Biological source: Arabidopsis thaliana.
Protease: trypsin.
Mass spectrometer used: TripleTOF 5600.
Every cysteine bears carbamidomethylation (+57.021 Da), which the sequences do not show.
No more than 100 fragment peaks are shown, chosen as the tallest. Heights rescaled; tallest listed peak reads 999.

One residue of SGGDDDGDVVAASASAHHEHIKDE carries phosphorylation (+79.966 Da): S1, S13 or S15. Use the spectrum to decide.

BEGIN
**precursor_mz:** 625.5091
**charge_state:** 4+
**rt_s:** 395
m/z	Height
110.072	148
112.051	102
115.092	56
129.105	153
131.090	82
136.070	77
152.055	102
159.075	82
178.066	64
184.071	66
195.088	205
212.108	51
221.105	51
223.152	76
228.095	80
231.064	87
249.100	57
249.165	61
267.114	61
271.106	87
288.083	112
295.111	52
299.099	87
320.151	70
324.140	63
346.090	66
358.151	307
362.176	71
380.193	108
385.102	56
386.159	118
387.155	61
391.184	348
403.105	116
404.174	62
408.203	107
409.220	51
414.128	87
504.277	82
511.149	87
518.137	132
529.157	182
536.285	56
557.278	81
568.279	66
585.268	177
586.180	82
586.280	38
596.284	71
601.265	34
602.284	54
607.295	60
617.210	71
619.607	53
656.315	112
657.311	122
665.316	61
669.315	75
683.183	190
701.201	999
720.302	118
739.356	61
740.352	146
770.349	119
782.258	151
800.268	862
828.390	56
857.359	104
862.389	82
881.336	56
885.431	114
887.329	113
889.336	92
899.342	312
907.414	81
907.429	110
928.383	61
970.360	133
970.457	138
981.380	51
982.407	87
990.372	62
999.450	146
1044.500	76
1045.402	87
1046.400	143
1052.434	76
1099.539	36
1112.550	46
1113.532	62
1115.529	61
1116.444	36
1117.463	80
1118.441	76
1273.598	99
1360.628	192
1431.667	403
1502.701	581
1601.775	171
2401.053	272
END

The location is S1: S[+79.9663]GGDDDGDVVAASASAHHEHIKDE. It is S1, and not S13, that fits y_12 at 1360.628, y_13 at 1431.667 and y_14 at 1502.701. On the basis of y_12 at 1360.628, y_13 at 1431.667 and y_14 at 1502.701, the site that fits is S1, not S15.

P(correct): 99%
Matched peaks: 391.184 [y_3]; 907.429 [y_7]; 1044.500 [y_8]; 1115.529 [y_9]; 1273.598 [y_11]; 1360.628 [y_12]; 1431.667 [y_13]; 1502.701 [y_14]; 1601.775 [y_15]; 184.071 [b_3-H3PO4]; 299.099 [b_4-H3PO4]; 414.128 [b_5-H3PO4]; 529.157 [b_6-H3PO4]; 586.180 [b_7-H3PO4]; 701.201 [b_8-H3PO4]; 800.268 [b_9-H3PO4]; 899.342 [b_10-H3PO4]; 231.064 [internal-DD]; 288.083 [internal-GDD]; 346.090 [internal-DDD]; 380.193 [internal-EHI]; 387.155 [internal-DGDV]; 110.072 [immonium H]